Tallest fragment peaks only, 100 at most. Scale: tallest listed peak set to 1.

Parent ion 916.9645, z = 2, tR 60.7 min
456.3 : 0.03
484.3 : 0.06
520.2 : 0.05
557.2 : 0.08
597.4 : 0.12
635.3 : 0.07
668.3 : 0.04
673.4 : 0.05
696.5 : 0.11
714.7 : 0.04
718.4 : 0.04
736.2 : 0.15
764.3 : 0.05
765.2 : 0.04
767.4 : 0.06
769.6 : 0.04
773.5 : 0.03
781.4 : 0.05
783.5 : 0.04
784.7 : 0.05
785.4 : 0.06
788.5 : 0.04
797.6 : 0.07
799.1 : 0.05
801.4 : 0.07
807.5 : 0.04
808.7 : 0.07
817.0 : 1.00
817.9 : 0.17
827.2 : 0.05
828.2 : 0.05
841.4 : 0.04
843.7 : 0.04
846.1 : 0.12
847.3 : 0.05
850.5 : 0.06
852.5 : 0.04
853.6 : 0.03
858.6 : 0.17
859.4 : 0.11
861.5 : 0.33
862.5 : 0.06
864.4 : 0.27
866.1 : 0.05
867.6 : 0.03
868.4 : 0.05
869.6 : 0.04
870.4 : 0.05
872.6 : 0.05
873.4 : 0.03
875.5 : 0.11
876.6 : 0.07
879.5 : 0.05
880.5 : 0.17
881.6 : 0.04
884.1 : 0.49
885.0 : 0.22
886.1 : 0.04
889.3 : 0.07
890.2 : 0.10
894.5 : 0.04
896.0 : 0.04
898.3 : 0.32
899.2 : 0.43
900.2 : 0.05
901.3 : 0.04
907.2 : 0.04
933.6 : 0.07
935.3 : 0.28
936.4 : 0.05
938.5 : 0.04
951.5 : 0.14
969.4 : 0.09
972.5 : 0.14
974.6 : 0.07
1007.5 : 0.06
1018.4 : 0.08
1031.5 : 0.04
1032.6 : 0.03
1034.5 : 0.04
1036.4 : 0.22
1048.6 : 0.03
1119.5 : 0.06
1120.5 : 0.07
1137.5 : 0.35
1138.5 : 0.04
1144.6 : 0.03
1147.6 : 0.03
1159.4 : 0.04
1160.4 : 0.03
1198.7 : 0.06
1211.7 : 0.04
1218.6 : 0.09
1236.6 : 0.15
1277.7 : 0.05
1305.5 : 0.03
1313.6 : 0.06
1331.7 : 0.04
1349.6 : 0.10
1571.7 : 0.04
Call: GLDVVIVTTAQTDEESR
Confidence: high
PTMs: none; Molecular formula: C76H129N21O31; Calculated monoisotopic mass: 1831.9163 Da; Mass error: -1.0 ppm; Residues the ladder does not order: G1-V5, S16-R17
Fragment assignments: y4 = 520.2; y5 = 635.3; y6 = 736.2; y7 = 864.4; y8 = 935.3; y9 = 1036.4; y10 = 1137.5; y11 = 1236.6; y12 = 1349.6; b5 = 484.3; b6 = 597.4; b7 = 696.5; b8 = 797.6; b9 = 898.3; b10 = 969.4; b12 = 1198.7; b13 = 1313.6; b15 = 1571.7; y6-H2O = 718.4; y7-NH3 = 847.3; y9-H2O = 1018.4; y10-H2O = 1119.5; y10-NH3 = 1120.5; y11-H2O = 1218.6; y12-H2O = 1331.7; b9-H2O = 880.5; b10-H2O = 951.5; a5 = 456.3; a7 = 668.3; b9-H2O isotope = 881.6; y8 isotope = 936.4; y10 isotope = 1138.5

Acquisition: Digestion enzyme: trypsin. Acquisition details: instrument LTQ Orbitrap Velos, fragmentation CID. Fragment masses are of low resolution, good to about 0.5 m/z.